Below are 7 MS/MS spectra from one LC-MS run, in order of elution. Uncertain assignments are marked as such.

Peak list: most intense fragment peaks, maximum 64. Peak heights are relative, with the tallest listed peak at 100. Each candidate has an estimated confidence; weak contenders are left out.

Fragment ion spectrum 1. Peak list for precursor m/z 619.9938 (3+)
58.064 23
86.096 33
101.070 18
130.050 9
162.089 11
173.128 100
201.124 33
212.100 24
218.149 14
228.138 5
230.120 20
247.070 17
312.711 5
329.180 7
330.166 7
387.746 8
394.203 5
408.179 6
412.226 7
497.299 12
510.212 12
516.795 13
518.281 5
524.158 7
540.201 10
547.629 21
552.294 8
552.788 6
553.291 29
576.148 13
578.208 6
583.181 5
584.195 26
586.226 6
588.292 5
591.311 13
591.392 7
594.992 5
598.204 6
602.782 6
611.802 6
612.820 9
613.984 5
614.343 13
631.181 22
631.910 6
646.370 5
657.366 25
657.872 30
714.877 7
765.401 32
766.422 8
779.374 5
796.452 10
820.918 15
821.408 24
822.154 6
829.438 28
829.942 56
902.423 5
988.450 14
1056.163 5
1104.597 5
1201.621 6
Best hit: SLQTDPIAEEKKEEIK (prob. 0.90)
Fragment matches: 86.096 is immonium L/I, 101.070 is immonium Q, 173.128 is a2, 201.124 is b2, 329.180 is b3, 387.746 is y6^2, 412.226 is b4-18, 518.281 is y4, 552.294 is y9^2, 553.291 is y14^3, 613.984 is precursor-18^3, 646.370 is y5, 657.366 is y11^2, 657.872 is y11^2 isotope, 714.877 is y12^2, 765.401 is y13^2, 820.918 is y14-17^2, 829.438 is y14^2

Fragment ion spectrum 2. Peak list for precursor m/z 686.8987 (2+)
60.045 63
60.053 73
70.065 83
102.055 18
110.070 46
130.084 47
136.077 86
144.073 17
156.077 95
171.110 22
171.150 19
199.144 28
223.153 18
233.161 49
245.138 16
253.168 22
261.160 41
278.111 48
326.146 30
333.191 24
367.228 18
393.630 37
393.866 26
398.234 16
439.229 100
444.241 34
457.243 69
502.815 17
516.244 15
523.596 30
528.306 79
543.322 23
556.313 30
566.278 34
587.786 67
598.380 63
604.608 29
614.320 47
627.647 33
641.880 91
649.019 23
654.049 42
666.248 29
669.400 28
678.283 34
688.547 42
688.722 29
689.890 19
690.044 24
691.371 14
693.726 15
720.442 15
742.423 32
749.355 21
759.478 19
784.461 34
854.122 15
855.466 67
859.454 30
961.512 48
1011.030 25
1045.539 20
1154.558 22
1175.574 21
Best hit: FILSGIKPVENR (prob. 0.65); or another sequence or form (prob. 0.35)
Fragment matches: 60.045 is immonium S, 70.065 is immonium P, 102.055 is immonium E, 233.161 is a2, 261.160 is b2, 614.320 is y5, 742.423 is y6, 759.478 is b7

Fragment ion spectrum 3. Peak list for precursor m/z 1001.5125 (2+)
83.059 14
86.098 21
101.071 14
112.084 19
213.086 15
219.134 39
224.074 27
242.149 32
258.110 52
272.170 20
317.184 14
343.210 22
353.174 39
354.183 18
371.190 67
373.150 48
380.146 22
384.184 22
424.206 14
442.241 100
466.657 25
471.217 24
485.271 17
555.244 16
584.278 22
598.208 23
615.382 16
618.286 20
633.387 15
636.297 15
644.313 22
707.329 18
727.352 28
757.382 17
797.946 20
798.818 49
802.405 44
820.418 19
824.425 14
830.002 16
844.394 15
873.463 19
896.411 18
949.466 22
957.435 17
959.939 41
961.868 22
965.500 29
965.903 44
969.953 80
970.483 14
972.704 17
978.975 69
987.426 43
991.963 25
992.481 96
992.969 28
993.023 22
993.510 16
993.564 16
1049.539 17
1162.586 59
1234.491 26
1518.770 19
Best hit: EQLIENLIEEDKVSQSK (prob. 0.90)
Fragment matches: 86.098 is immonium L/I, 101.071 is immonium Q, 258.110 is b2, 353.174 is b3-18, 371.190 is b3, 727.352 is b6, 993.023 is precursor-17^2, 1162.586 is y10, 1518.770 is y13

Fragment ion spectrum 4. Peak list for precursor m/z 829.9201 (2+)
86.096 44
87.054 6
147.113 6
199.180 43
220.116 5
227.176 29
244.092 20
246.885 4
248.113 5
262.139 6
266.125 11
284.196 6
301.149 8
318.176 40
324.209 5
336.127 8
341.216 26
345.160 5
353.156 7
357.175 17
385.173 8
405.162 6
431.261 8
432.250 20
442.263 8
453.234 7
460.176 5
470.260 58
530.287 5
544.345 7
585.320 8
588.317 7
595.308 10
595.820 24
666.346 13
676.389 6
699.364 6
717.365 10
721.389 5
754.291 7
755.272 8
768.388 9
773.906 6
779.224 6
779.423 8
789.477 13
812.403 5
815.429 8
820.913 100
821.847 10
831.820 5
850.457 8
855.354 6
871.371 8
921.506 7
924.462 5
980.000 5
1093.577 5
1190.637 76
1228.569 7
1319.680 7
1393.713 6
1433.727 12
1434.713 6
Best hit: QHSSSNMVIMLIGNK (prob. 0.99)
Fragment matches: 86.096 is immonium L/I, 87.054 is immonium N, 147.113 is y1, 248.113 is b2-18, 266.125 is b2, 284.196 is int(LIG), 301.149 is y3-17, 318.176 is y3, 336.127 is b3-17, 345.160 is int(NMV), 353.156 is b3, 431.261 is y4, 544.345 is y5, 754.291 is b7-18, 755.272 is b7-17, 820.913 is precursor-18^2, 871.371 is b8, 1228.569 is b11, 1393.713 is y13

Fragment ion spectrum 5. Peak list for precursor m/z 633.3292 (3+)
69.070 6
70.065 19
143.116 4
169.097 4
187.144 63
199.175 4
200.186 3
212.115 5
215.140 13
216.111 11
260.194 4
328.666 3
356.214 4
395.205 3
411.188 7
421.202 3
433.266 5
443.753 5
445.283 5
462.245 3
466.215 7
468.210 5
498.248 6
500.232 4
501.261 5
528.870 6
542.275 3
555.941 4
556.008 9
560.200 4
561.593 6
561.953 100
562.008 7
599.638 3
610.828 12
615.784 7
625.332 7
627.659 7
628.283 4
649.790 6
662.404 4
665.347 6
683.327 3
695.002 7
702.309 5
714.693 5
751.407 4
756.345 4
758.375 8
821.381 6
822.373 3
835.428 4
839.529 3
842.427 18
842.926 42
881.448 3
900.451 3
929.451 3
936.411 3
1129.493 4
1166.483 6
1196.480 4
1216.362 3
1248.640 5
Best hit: TLPAMHFVDHSFQVIR (prob. 0.90)
Fragment matches: 70.065 is immonium P, 187.144 is a2, 215.140 is b2, 443.753 is y7^2, 501.261 is y8^2, 542.275 is y9-17^2, 561.953 is y14^3, 627.659 is precursor-17^3, 662.404 is y5, 683.327 is b12-18^2, 756.345 is b13^2, 758.375 is y12^2, 842.427 is y14^2

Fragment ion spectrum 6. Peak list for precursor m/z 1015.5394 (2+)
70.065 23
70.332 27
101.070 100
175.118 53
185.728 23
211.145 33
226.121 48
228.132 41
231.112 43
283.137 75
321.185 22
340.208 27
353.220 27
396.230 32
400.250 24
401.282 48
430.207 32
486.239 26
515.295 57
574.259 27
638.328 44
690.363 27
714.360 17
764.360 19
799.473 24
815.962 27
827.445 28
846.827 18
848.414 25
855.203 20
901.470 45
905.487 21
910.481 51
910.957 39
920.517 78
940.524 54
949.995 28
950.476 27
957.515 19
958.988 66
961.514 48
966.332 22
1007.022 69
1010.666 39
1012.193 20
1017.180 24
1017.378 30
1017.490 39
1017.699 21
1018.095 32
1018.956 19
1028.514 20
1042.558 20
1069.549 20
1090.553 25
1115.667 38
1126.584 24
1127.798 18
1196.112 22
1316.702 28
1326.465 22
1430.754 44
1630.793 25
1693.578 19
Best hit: IPQGFGNLLEGLTC[Carbamidomethyl]EILR (prob. 0.99)
Fragment matches: 70.065 is immonium P, 101.070 is immonium Q, 175.118 is y1, 211.145 is b2, 283.137 is int(PQG), 396.230 is b4, 401.282 is y3, 430.207 is int(PQGF), 690.363 is y5, 714.360 is b7, 827.445 is b8, 901.470 is y16-18^2, 910.481 is y16^2, 940.524 is b9, 949.995 is y17-18^2, 950.476 is y17-17^2, 958.988 is y17^2, 961.514 is y8, 1007.022 is precursor-17^2, 1069.549 is b10, 1090.553 is y9, 1126.584 is b11, 1316.702 is y11, 1430.754 is y12

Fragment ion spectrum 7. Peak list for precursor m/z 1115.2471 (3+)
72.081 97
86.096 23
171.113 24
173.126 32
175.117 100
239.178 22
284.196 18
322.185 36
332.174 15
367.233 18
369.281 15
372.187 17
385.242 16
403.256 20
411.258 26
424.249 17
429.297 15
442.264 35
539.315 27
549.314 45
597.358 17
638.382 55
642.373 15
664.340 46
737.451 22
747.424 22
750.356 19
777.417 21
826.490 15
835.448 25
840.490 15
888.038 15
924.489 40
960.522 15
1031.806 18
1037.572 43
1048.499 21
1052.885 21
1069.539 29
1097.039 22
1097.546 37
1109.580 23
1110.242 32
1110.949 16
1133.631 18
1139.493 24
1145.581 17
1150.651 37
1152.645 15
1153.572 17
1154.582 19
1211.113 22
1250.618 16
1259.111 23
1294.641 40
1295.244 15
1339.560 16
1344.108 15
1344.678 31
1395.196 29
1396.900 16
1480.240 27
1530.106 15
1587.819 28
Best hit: no confident match
Several fragments fit a peptide of similar m/z: VALTGLTVAEYFRDQEGQDVLLFIDNIFR, charge 3, m/z 1114.91; its peaks: 171.113 is b2, 175.117 is y1, 284.196 is b3, 322.185 is y2, 385.242 is b4, 442.264 is b5, 549.314 is y4, 664.340 is y5, 924.489 is y7, 1037.572 is y8

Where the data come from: Sample from Equus caballus. Conditions of this sample: material: spermatozoa; method: reversed-phase UHPLC, positive ESI, Q-TOF, auto MS/MS, label-free. Digestion protease: trypsin. Fragmentation = CID.